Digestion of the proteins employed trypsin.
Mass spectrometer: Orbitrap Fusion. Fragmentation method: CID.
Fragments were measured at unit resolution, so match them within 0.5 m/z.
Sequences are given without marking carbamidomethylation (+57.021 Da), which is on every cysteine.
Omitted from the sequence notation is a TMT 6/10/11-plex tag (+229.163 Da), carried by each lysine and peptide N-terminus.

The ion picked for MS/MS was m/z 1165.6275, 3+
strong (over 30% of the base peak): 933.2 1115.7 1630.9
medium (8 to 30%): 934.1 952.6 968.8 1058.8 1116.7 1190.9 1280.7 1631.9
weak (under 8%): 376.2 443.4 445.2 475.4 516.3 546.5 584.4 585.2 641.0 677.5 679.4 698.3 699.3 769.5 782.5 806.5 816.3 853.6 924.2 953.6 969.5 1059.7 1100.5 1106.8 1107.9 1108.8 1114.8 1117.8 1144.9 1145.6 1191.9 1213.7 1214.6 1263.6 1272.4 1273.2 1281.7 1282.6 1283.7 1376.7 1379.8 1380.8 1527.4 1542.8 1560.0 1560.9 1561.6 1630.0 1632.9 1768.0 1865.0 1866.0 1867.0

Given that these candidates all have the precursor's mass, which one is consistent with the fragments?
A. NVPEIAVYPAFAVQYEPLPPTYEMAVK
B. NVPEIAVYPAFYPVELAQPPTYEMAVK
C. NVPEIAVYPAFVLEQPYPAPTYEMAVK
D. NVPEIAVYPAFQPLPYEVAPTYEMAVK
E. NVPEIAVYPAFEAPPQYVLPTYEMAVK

E, namely NVPEIAVYPAFEAPPQYVLPTYEMAVK. Tally of matched b and y ions: 16 for A, 16 for B, 16 for C, 19 for D and 26 for E.

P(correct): 0.99
Labelled peaks:
y2	475.4
b5	782.5
y5	806.5
b6	853.6
y14-H2O++	924.2
y14++	933.2
b7	952.6
b7 isotope	953.6
y15++	968.8
y6	969.5
b17++	1058.8
y17++	1106.8
b8	1115.7
b8 isotope	1116.7
y19++	1190.9
y20++	1272.4
y9	1280.7
y9 isotope	1281.7
b10	1283.7
y10	1379.8
y10 isotope	1380.8
b12	1560.0
b12 isotope	1560.9
b13	1630.9
b13 isotope	1631.9
y13	1768.0
y14	1865.0
y14 isotope	1866.0